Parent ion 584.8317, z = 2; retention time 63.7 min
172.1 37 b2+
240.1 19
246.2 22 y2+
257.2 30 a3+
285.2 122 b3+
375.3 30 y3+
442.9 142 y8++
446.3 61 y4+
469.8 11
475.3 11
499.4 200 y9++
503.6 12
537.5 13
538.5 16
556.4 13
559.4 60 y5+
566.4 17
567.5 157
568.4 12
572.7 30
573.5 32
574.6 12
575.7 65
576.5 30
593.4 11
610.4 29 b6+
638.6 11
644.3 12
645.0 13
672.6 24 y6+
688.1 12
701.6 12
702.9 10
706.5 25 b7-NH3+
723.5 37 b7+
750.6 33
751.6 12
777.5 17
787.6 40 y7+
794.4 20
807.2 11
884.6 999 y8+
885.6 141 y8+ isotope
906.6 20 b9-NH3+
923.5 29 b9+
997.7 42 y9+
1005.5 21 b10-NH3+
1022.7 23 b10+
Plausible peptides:
#1 GNLPDILAEVK [0.99]
Elemental formula: C52H89N13O17
Calculated monoisotopic mass: 1167.6499 Da
Intensity explained: 77%
Backbone bonds with an ion: 9 of 10
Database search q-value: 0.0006
Taxon: Butyrivibrio fibrisolvens
Observed mass: 1167.649 Da
Residues the ladder does not order: G1-N2

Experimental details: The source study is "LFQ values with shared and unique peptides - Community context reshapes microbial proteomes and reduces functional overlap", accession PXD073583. Sample conditions: medium: YCFA medium. Digestion enzyme: trypsin. Fragmentation was done with CID. Fragment masses are of low resolution, good to about 0.5 m/z.